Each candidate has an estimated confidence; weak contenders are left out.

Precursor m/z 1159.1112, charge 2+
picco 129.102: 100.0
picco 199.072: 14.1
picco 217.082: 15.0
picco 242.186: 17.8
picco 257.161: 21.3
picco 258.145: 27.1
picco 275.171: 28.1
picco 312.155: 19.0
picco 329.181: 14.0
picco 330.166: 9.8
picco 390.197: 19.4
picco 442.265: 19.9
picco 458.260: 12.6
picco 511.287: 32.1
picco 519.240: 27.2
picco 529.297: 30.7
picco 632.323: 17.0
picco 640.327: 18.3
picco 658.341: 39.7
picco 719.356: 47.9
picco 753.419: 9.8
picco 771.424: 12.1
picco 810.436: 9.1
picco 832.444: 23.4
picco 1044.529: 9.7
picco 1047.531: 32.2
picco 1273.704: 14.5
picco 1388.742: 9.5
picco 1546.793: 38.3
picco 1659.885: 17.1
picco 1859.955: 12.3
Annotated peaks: 129.10 y1-H2O, 199.07 b2-H2O, 217.08 b2, 242.19 internal LK, 257.16 y2-H2O, 258.15 y2-NH3, 275.17 y2, 312.16 b3-H2O, 329.18 internal KAE, 330.17 b3, 390.20 y3, 442.27 internal LKAE, 458.26 b4, 511.29 b5-H2O, 519.24 y4, 529.30 b5, 632.32 y5, 640.33 b6-H2O, 658.34 b6, 719.36 y6, 753.42 b7-H2O, 771.42 b7, 810.44 b8-H2O, 832.44 y7, 1044.53 b10, 1047.53 y9, 1273.70 y11, 1546.79 y14, 1659.89 y15, 1859.96 y17
Best candidate: ESLKAELGTDLLSQLSLEDQK - almost certain
Calculated monoisotopic mass: 2316.2060 Da; Precursor error: +0.8 ppm; Share of listed intensity explained: 99%; Protein: Structural maintenance of chromosomes protein 3 (SMC3, Q9UQE7); Position in protein: 775-795; Taxon: Homo sapiens; Order not fixed by the main ion series: E1-S2, G8-D10, S13-Q14, Q20-K21

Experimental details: Species of origin: Homo sapiens. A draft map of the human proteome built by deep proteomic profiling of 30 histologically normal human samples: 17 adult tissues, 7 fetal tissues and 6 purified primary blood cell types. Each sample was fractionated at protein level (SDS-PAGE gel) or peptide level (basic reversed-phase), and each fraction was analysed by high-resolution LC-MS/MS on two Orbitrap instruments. The sample: clinical group: histologically normal; time: fetal; material: ovary; extract: basic reversed-phase peptide fractionation; method: basic reversed-phase fractionation, LTQ Orbitrap Elite; fraction: 21. Cleaved with trypsin. The technique used to fragment the peptides was HCD.